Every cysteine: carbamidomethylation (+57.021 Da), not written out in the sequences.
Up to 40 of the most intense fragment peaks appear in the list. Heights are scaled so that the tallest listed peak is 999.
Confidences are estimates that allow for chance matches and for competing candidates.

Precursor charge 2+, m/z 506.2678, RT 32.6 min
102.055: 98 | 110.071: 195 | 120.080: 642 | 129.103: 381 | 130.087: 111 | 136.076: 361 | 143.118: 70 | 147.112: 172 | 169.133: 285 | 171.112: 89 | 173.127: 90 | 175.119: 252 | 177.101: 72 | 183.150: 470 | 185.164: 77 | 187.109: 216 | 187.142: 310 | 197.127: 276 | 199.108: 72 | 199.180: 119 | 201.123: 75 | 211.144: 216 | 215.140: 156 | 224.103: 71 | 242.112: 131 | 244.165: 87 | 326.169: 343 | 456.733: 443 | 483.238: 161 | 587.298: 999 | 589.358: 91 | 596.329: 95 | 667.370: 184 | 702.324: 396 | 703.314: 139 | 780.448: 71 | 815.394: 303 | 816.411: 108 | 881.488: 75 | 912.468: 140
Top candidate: VPLDPWER
Reliability: very strong
Modifications: none
Formula: C47H70N12O13
Calculated monoisotopic mass: 1010.5185 Da
Precursor error: +2.5 ppm
Cleavages seen: 5 of 7
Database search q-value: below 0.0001
Precursor neutral mass: 1010.521 Da
Stretches of unproven order: P5-E7
Fragment matches:
- 587.298: y4
- 456.733: y7^2+
- 702.324: y5
- 815.394: y6
- 169.133: a2
- 197.127: b2
- 175.119: y1
- 912.468: y7
- 102.055: imm(E)

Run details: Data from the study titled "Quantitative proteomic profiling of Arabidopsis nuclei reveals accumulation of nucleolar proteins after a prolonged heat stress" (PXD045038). This sample is of Arabidopsis thaliana origin. The sample: strain: Col-0; material: seedling nuclei; time: 15-day-old seedlings; medium: MS medium with 1% sucrose; extract: nuclear protein extract. The proteins had been digested by trypsin. Note that the instrument was Q Exactive Plus.